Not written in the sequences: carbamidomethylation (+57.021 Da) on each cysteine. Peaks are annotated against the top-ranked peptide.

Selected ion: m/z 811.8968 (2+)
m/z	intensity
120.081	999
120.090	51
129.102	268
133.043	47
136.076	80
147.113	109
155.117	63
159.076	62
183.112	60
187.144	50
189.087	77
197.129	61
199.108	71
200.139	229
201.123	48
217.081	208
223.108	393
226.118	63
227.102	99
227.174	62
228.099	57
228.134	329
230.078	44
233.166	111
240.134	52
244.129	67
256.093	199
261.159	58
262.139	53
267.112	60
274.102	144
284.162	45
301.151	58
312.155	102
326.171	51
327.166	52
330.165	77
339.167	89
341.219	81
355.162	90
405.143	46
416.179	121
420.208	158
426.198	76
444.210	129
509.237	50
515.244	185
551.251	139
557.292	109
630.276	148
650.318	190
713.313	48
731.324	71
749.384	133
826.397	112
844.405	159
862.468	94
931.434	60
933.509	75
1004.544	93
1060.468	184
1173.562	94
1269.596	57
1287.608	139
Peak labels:
- y2, 223.108
- b3, 301.151
- b4, 416.179
- b5, 515.244
- b6, 630.276
- b7, 731.324
- b8, 844.405
- b9, 931.434
- b10, 1060.468
- b11, 1173.562
- b12, 1287.608
- b7-H2O, 713.313
- b8-H2O, 826.397
- b12-H2O, 1269.596
- int DTI-H2O, 312.155
- int DTI, 330.165
- int LNI, 341.219
- int SELN, 444.210
- imm(F), 120.081
Peptide candidates:
1) GDKDVDTISELNIFG (confident)
Formula: C70H111N17O27
Monoisotopic mass: 1621.7835 Da
Mass error: -2.8 ppm
Precursor neutral mass: 1621.779 Da
Order not shown by the fragments: G1-K3, F14-G15

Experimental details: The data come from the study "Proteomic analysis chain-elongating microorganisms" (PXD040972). Sample conditions: organism: Clostridium kluyveri-dominated enrichment culture; material: cell pellet; medium: mineral medium. Enzyme used for proteolysis: trypsin. Tandem mass spectra were obtained on Q Exactive by means of HCD fragmentation.